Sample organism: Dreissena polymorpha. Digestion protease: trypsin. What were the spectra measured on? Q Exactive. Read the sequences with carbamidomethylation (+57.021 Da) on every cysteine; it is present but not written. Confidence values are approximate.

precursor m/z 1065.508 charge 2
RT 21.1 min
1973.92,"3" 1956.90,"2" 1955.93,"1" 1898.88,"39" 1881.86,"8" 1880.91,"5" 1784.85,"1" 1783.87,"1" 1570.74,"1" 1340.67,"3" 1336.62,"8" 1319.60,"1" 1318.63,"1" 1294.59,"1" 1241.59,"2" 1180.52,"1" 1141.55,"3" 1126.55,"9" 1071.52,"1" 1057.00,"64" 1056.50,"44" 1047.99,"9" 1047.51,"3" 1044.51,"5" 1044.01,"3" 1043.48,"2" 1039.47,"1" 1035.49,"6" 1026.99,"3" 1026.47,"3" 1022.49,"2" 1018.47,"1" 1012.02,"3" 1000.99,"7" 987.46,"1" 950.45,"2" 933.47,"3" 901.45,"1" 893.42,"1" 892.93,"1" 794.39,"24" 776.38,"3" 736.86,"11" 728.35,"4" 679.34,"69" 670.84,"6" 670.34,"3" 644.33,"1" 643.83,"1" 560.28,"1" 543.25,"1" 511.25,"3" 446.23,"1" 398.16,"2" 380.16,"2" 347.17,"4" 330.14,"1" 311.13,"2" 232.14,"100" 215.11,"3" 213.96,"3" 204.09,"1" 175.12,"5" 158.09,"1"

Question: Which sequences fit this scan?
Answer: EAQSIEDAQAHRPHNVDGR
Probability correct: 99%

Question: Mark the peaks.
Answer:
158.09,y1-17
175.12,y1
215.11,y2-17
232.14,y2
311.13,b3-18
330.14,y3-17
347.17,y3
398.16,b4-18
446.23,y4
511.25,b5-18
543.25,y5-17
560.28,y5
643.83,y11^2
644.33,y11^2 M+1
670.34,y12-18^2
670.84,y12-17^2
679.34,y12^2
728.35,y13-17^2
736.86,y13^2
776.38,y7-18
794.39,y7
892.93,y16-17^2
901.45,y16^2
933.47,y8-17
1000.99,y18^2
1043.48,b10
1056.50,prec-18^2
1057.00,prec-17^2
1141.55,y10-17
1180.52,b11
1318.63,b12-18
1319.60,b12-17
1336.62,b12
1340.67,y12-17
1570.74,b14
1783.87,b16
1784.85,y16-17
1881.86,b17-17
1898.88,b17

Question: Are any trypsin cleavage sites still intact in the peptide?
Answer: No site was missed.

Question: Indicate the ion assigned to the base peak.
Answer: m/z: 232.14 | Ion: y2 | Description: the last 2 residues (GR), charge 1+

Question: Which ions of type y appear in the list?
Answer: y1, y2, y3, y4, y5, y7, y11, y12, y13, y16 and y18.